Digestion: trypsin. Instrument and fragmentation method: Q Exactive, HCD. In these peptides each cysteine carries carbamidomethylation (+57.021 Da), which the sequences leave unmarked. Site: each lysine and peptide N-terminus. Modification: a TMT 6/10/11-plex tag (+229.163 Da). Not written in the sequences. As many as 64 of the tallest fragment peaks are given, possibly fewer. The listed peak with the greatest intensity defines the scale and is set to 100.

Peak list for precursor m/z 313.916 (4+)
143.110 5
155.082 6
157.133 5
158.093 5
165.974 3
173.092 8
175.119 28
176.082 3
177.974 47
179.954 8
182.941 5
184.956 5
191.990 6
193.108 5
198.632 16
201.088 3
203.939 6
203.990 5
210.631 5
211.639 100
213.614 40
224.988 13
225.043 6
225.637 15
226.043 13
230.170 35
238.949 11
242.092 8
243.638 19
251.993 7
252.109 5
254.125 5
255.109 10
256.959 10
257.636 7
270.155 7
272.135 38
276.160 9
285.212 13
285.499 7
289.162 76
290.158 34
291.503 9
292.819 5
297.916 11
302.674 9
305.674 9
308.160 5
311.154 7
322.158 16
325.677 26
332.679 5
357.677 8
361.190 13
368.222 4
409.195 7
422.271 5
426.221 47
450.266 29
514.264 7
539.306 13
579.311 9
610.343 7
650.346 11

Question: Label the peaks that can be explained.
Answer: 175.119 is y1 | 289.162 is y2 | 426.221 is y3 | 213.614 is y3++ | 539.306 is y4 | 270.155 is y4++ | 610.343 is y5 | 305.674 is y5++ | 292.819 is y7+++ | 514.264 is b2 | 257.636 is b2++ | 322.158 is b3++ | 357.677 is b4++ | 158.093 is y1-NH3 | 272.135 is y2-NH3 | 409.195 is y3-NH3 | 361.190 is y6-H2O++ | 450.266 is b2-CH4SO | 579.311 is b3-CH4SO | 650.346 is b4-CH4SO | 297.916 is parent-CH4SO++++ | 230.170 is tag ion

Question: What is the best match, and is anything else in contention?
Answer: M[Oxidation]HEALHNR (confidence 98%)

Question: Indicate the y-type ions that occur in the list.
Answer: y1, y2, y3, y4, y5 and y7.